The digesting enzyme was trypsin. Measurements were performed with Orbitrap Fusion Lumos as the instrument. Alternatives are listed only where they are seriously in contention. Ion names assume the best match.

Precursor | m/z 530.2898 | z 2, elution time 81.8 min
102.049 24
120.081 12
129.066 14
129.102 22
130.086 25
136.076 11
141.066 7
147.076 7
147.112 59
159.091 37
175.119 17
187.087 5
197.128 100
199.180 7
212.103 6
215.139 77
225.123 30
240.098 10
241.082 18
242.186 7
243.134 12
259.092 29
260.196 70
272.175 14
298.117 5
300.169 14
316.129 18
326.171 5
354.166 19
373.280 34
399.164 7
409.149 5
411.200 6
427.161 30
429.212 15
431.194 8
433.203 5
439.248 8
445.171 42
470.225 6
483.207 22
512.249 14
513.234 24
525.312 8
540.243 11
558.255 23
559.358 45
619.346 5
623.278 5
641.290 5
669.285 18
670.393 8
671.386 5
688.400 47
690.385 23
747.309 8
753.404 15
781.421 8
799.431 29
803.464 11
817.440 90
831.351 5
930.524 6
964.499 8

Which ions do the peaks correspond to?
[(147.112, "y1"), (260.196, "y2"), (373.280, "y3"), (559.358, "y4"), (688.400, "y5"), (817.440, "y6"), (930.524, "y7"), (243.134, "b2"), (129.102, "y1-H2O"), (130.086, "y1-NH3"), (242.186, "y2-H2O"), (670.393, "y5-H2O"), (799.431, "y6-H2O"), (225.123, "b2-H2O"), (354.166, "b3-H2O"), (483.207, "b4-H2O"), (669.285, "b5-H2O"), (215.139, "a2"), (241.082, "internal EE-H2O"), (259.092, "internal EE"), (272.175, "internal WI-CO"), (298.117, "internal EW-H2O"), (300.169, "internal WI"), (316.129, "internal EW"), (411.200, "internal EWI-H2O"), (427.161, "internal EEW-H2O"), (429.212, "internal EWI"), (445.171, "internal EEW"), (558.255, "internal LEEW"), (159.091, "imm W")]

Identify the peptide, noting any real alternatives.
ELEEWIIK
Assignment confidence: 99%

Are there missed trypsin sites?
The peptide contains none.